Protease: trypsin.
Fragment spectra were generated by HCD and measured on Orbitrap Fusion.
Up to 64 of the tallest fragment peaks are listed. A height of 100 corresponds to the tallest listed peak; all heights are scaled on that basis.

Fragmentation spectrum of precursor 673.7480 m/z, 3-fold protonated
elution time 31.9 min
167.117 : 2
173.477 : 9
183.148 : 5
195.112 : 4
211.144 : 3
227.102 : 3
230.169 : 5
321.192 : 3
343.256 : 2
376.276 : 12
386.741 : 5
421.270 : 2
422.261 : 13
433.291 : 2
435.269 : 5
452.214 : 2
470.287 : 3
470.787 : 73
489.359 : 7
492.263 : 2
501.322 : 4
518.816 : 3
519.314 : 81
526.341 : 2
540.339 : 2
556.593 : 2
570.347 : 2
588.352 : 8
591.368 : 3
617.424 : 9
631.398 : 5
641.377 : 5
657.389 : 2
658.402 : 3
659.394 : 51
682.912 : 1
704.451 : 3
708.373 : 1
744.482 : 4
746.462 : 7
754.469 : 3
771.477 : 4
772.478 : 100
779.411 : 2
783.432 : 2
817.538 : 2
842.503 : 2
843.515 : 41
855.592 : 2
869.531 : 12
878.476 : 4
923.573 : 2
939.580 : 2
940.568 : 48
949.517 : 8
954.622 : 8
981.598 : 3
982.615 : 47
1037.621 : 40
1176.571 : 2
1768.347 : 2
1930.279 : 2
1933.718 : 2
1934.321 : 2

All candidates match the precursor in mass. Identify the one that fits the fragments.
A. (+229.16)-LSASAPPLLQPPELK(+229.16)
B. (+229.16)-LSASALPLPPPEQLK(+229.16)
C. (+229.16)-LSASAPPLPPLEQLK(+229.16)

Best fit: B
b and y ions matched: 8 for A, 17 for B and 8 for C.

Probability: 99%
Peak assignments: 772.478 b6, 519.314 y7(2+), 470.787 y6(2+), 659.394 b5, 940.568 y6, 982.615 b8, 843.515 y5, 1037.621 y7, 422.261 y5(2+), 376.276 y1, 869.531 b7, 617.424 y3, 954.622 a8, 588.352 b4, 489.359 y2, 746.462 y4, 183.148 LP-28 internal, 641.377 b5-18, 631.398 a5, 230.169 whole tag, 195.112 PP internal, 744.482 a6, 501.322 b3, 211.144 LP internal, 227.102 PE internal, 754.469 b6-18, 343.256 b1, 570.347 b4-18, 167.117 PP-28 internal, 452.214 PPEQ internal